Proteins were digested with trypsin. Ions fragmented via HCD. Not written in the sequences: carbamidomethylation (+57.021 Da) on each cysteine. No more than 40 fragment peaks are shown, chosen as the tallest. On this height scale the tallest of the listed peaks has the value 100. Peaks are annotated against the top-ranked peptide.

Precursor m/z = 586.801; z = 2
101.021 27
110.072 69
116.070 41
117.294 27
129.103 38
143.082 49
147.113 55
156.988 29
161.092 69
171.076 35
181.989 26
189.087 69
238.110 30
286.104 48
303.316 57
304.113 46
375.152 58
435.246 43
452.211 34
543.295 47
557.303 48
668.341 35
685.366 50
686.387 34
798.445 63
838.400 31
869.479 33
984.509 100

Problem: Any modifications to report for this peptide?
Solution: Negative.

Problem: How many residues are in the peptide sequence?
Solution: 11 residues long.

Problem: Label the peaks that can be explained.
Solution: {"147.113": "y1 +K", "557.303": "y5", "685.366": "y6 +Q", "798.445": "y7 +L", "869.479": "y8 +A", "435.246": "y8^2", "984.509": "y9 +D", "189.087": "b2 +ST", "304.113": "b3 +D", "375.152": "b4 +A", "129.103": "y1-H2O", "668.341": "y6-NH3", "171.076": "b2-H2O", "286.104": "b3-H2O", "161.092": "a2", "110.072": "immonium H"}

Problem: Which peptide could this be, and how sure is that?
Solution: STDALQHSSVK - very high

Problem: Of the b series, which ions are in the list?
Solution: b2, b3 and b4.

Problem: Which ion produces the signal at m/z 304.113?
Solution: mz=304.113; ion=b3; description=the first 3 residues (STD), charge 1+

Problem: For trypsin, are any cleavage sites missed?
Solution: No missed cleavages.